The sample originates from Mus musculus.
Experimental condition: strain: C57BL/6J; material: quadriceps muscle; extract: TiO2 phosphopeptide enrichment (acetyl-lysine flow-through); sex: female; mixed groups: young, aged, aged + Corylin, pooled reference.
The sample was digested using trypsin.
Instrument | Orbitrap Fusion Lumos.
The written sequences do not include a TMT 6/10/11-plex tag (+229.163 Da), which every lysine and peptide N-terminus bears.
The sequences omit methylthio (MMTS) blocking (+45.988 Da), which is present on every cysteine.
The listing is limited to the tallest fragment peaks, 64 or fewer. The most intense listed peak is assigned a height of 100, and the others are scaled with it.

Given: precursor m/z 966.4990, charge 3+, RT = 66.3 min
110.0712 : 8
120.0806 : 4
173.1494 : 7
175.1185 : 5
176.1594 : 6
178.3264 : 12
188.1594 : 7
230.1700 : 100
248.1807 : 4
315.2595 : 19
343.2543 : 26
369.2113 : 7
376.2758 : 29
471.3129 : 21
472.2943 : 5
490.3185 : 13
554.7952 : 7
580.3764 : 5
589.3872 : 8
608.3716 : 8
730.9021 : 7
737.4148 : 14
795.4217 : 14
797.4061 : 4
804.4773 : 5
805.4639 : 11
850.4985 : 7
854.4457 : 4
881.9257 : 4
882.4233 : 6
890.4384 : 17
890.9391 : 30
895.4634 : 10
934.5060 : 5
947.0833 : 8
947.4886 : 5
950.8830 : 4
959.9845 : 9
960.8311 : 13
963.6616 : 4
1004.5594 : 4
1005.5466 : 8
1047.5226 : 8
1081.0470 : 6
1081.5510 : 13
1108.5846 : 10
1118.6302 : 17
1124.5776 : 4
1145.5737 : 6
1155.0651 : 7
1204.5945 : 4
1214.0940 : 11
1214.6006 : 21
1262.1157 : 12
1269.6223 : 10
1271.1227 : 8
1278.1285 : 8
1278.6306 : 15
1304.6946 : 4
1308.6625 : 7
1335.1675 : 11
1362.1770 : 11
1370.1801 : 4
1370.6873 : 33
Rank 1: IQHELEEAEERADIAESQ(+0.98)VNK
Chance of being right: 0.45
Close rivals: LQHELEEAEERADIAESQ(+0.98)VNK, 0.45
The sequence fits with Ile and with Leu.
Neutral mass: 2896.475 Da
Ions assigned (first sequence):
mz,ion
230.1700,cleaved tag
890.9391,b13^2 iso1
376.2758,y1
343.2543,b1
1214.6006,y19^2 iso1
471.3129,b2
315.2595,a1
1118.6302,y8
890.4384,b13^2
1278.6306,y20^2 iso1
737.4148,b4
795.4217,y12^2
1081.5510,y17^2 iso1
960.8311,precursor-NH3^3
490.3185,y2
1214.0940,y19^2
805.4639,y5
895.4634,y14^2
1108.5846,b7
1269.6223,y20-NH3^2
959.9845,y15^2
1278.1285,y20^2
110.0712,immonium H
589.3872,y3
608.3716,b3
1005.5466,y7
1308.6625,b9
369.2113,b4^2
730.9021,y11^2
850.4985,b5
554.7952,b7^2
1155.0651,b18^2
1081.0470,y17^2
1145.5737,y18^2
882.4233,b13-NH3^2 iso1
580.3764,a3
934.5060,y6
1304.6946,y10
797.4061,b11^2
881.9257,b13-NH3^2
1204.5945,b19^2